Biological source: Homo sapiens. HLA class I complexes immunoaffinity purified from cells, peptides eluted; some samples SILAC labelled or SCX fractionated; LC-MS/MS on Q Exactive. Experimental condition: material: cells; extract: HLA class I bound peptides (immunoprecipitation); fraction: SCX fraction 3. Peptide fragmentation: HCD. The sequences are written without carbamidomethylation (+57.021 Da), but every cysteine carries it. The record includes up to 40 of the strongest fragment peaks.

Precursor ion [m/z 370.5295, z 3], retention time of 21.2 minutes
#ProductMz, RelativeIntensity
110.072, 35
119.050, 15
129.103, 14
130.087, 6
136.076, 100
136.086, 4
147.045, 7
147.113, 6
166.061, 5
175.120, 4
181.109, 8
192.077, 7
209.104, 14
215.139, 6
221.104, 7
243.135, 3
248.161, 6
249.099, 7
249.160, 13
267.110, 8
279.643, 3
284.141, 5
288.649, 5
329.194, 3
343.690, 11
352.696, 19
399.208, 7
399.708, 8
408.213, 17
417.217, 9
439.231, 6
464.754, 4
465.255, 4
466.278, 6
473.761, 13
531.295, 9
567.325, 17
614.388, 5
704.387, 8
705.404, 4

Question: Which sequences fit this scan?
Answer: YIQ(deam)HTYRK
P(correct): 0.99
Could also be: none in contention

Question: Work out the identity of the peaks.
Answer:
- 110.07: H immonium
- 129.10: y1-H2O
- 130.09: y1-NH3
- 136.08: Y immonium
- 147.11: y1
- 215.14: int(IQ(deam)-CO)
- 243.14: int(IQ(deam))
- 249.16: a2
- 267.11: int(Q(deam)H)
- 343.69: y5-H2O(2+)
- 352.70: y5(2+)
- 408.21: y6-H2O(2+)
- 417.22: y6(2+)
- 464.75: y7-H2O(2+)
- 465.26: y7-H2O(2+) M+1
- 466.28: y3
- 473.76: y7(2+)
- 567.33: y4
- 704.39: y5